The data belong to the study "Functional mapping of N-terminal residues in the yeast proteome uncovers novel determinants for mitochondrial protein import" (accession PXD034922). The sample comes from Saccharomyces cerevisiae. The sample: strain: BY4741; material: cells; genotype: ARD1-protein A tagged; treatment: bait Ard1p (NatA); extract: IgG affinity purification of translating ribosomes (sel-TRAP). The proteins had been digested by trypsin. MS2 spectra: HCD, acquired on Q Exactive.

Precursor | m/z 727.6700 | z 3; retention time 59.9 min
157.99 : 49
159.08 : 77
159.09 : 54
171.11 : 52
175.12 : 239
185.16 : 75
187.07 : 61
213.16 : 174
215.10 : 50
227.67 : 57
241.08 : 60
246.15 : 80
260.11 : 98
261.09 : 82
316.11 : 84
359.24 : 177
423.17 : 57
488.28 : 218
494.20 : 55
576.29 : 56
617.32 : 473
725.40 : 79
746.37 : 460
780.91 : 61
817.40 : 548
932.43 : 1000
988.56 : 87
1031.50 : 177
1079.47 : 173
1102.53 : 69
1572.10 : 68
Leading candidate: LVMQYAEEDAVDAEEEIAR (very strong)
Elemental formula: C92H145N23O36S
Monoisotopic mass: 2179.9943 Da
Error: -2.8 ppm
Matched intensity: 87%
Cleavages seen: 11 of 18
From protein: Multiple RNA-binding domain-containing protein 1 (MRD1, Q06106)
Protein's organism: Saccharomyces cerevisiae
Measured neutral mass: 2179.988 Da
Order not shown by the fragments: L1-V2, M3-D9
Assigned peaks: 159.08 -> internal-DA-CO | 171.11 -> internal-AV | 175.12 -> y1 | 185.16 -> a2 | 187.07 -> internal-DA | 213.16 -> b2 | 215.10 -> internal-VD | 246.15 -> y2 | 260.11 -> internal-MQ | 316.11 -> internal-EDA | 359.24 -> y3 | 423.17 -> internal-MQY | 488.28 -> y4 | 494.20 -> internal-MQYA | 617.32 -> y5 | 746.37 -> y6 | 817.40 -> y7 | 932.43 -> y8 | 1031.50 -> y9 | 1079.47 -> b9 | 1102.53 -> y10